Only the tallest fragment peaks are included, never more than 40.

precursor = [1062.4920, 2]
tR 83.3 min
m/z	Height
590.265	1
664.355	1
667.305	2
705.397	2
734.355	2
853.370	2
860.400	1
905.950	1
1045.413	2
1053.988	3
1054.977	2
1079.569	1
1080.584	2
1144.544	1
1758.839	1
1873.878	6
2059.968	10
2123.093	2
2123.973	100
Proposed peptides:
  SYGGWM[+15.9949]M[+15.9949]SLTSSVNSMLLK	possible, 60%
Peak identities: 705.40: y6 | 1079.57: y10 | 1873.88: y17 | 1045.41: b9 | 1053.99: precursor-NH3(2+) | 2123.97: precursor

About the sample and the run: The protease used was trypsin. Mass spectrometer used: timsTOF Pro.